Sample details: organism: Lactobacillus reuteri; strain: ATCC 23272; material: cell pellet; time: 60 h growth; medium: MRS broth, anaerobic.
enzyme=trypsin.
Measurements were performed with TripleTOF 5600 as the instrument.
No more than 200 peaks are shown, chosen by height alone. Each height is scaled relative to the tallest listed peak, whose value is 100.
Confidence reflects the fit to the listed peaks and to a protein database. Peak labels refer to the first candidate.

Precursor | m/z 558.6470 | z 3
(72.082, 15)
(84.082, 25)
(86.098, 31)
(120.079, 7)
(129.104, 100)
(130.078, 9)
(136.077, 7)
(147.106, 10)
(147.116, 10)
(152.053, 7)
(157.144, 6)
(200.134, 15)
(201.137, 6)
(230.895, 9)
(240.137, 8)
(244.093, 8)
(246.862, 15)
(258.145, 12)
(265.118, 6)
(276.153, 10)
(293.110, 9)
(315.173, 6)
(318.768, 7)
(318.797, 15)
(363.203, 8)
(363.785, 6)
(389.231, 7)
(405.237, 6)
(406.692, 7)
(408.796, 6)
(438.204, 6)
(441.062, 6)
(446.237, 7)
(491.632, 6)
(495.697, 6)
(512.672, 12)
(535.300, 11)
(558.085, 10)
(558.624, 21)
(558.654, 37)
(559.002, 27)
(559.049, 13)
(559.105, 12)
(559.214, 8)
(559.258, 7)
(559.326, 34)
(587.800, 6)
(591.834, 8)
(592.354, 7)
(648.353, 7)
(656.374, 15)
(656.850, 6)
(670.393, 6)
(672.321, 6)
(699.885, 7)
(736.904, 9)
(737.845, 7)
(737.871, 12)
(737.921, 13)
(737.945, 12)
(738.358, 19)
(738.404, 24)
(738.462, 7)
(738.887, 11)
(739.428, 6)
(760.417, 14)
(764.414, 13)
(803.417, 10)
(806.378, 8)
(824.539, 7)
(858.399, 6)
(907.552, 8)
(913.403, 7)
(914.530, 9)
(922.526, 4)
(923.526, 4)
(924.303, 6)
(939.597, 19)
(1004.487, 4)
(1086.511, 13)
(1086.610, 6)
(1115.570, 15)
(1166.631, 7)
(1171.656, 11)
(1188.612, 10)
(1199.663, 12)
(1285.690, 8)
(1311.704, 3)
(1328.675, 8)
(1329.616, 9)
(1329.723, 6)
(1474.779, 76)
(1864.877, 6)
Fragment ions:
147.116  y1+
276.153  y2+
389.231  y3+
670.393  y6+
939.597  y8+
591.834  y10++
1311.704  y11+
656.374  y11++
1474.779  y12+
737.921  y12++
200.134  b2+
363.203  b3+
1004.487  b8+
1285.690  b11+
699.885  b12++
764.414  b13++
129.104  y1-H2O+
258.145  y2-H2O+
405.237  y7-NH3++
84.082  imm. K-NH3
86.098  imm. L/I
136.077  imm. Y
Leading candidate: AKYENEIRPALIEK (prob. 0.99)
PTMs: none; Elemental formula: C75H124N20O23; Bond coverage: 8 of 13; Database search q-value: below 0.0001; Neutral mass: 1672.919 Da